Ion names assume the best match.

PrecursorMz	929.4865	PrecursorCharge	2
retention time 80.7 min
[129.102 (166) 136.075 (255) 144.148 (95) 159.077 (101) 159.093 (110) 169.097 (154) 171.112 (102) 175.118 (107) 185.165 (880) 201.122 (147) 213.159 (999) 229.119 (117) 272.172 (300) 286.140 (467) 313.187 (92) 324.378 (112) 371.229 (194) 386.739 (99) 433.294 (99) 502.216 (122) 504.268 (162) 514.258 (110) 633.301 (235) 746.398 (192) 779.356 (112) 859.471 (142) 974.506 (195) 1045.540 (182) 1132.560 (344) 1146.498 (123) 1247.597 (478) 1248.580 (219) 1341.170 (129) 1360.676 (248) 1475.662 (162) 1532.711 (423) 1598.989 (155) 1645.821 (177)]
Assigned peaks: y_4 at 504.27; y_5 at 633.30; y_6 at 746.40; y_7 at 859.47; y_8 at 974.51; y_9 at 1045.54; y_10 at 1132.56; y_11 at 1247.60; y_12 at 1360.68; y_14 at 1532.71; y_15 at 1645.82; b_2 at 213.16; y_1-H2O at 129.10; a_2 at 185.17; SA internal at 159.08; LG internal at 171.11; DL-CO internal at 201.12; DL internal at 229.12; LGD internal at 286.14
Candidates, best first:
* IVLGDLDSADIIEEEVK | 0.99
Modifications: none
Formula: C81H136N18O31
Theoretical neutral mass: 1856.9619 Da
Matched intensity: 68%
Bonds covered: 11 of 16
Protein's organism: Aspergillus brasiliensis

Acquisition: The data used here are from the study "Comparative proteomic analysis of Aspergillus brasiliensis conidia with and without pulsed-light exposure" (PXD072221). Sampled organism(s): Aspergillus brasiliensis CBS 101740. Sample details: strain: CBS 101740; material: conidia; treatment: pulsed light; dose: 1.24 J/cm2. Protease for the digest: trypsin. The measurements were made on Q Exactive HF.